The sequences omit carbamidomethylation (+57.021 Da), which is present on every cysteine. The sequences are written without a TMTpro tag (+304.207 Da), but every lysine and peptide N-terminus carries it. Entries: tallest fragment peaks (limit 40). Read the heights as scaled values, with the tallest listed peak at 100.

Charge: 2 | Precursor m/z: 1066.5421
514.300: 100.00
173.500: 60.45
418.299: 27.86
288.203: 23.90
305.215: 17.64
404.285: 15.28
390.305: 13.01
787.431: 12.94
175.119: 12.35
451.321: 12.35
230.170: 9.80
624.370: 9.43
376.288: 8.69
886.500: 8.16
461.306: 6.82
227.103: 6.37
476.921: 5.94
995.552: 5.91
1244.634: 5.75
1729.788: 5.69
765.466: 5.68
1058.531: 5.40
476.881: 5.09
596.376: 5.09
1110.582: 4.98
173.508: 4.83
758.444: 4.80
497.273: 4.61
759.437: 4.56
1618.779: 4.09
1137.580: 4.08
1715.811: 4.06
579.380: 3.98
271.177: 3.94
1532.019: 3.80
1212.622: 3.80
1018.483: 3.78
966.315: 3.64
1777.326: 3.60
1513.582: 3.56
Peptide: VGYYVNNEYPDPELR (confidence 90%)
Mods: only the fixed ones | Theoretical neutral mass: 2131.0547 Da | Error: +7.0 ppm | Bonds covered: 10 of 14 | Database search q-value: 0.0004 | From protein: Histone chaperone ASF1B (Asf1b, Q9DAP7) | Position in protein: 109-123 | Neutral mass: 2131.070 Da
Peak labels:
514.300: 100.00 "y4"
173.500: 60.45 "?"
418.299: 27.86 "?"
288.203: 23.90 "y2"
305.215: 17.64 "whole tag"
404.285: 15.28 "b1"
390.305: 13.01 "?"
787.431: 12.94 "b4"
175.119: 12.35 "y1"
451.321: 12.35 "?"
230.170: 9.80 "?"
624.370: 9.43 "b3"
376.288: 8.69 "a1"
886.500: 8.16 "b5"
461.306: 6.82 "b2"
227.103: 6.37 "int(PE)"
476.921: 5.94 "?"
995.552: 5.91 "?"
1244.634: 5.75 "?"
1729.788: 5.69 "?"
765.466: 5.68 "?"
1058.531: 5.40 "?"
476.881: 5.09 "?"
596.376: 5.09 "a3"
1110.582: 4.98 "?"
173.508: 4.83 "?"
758.444: 4.80 "?"
497.273: 4.61 "y4-NH3"
759.437: 4.56 "a4"
1618.779: 4.09 "b11"
1137.580: 4.08 "?"
1715.811: 4.06 "b12"
579.380: 3.98 "?"
271.177: 3.94 "y2-NH3"
1532.019: 3.80 "?"
1212.622: 3.80 "?"
1018.483: 3.78 "y8"
966.315: 3.64 "?"
1777.326: 3.60 "?"
1513.582: 3.56 "?"

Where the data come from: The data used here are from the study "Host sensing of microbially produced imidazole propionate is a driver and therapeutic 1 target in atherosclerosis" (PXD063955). Sample source (organism): Mus musculus. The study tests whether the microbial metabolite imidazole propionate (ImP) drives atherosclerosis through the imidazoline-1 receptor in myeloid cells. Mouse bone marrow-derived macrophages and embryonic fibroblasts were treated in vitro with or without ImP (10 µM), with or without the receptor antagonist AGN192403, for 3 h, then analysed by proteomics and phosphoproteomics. enzyme=trypsin. Run on Orbitrap Fusion, fragmented with HCD.